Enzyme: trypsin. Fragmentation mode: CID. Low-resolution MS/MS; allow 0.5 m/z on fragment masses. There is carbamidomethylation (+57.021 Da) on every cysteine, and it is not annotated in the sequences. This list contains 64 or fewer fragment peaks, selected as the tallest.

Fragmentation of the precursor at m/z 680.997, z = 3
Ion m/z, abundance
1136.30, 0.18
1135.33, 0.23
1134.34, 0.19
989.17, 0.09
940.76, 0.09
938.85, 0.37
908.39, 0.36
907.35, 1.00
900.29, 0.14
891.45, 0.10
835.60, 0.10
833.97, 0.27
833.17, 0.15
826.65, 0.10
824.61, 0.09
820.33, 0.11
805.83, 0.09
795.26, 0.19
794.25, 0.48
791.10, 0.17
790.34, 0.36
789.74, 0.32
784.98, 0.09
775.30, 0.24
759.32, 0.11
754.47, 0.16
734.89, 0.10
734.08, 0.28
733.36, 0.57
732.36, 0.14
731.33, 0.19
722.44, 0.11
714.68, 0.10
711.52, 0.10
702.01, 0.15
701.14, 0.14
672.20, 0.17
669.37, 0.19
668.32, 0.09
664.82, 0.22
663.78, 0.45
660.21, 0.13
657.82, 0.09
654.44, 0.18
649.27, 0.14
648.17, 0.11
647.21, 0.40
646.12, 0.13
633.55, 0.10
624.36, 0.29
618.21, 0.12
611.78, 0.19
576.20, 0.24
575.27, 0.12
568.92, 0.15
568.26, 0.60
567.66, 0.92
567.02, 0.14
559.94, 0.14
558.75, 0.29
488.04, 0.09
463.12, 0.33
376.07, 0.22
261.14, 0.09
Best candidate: IEFEQFLPMMQAISN[+0.9840]NK
P(correct): 0.75
Other candidates: IEFEQFLPMMQAISNN[+0.9840]K 0.20
Measured neutral mass: 2039.969 Da
Annotated peaks (first sequence): 907.35 = b7 | 567.66 = y10^2 | 733.36 = b12^2 | 794.25 = b6 | 647.21 = y6 or b5 | 938.85 = b16-18^2 | 908.39 = b7 M+1 | 790.34 = b13^2 | 463.12 = y4 | 624.36 = y11^2 | 576.20 = y5 | 775.30 = y7 | 376.07 = y3 | 795.26 = b6 M+1 | 1134.34 = y10 | 900.29 = y15^2 | 261.14 = y2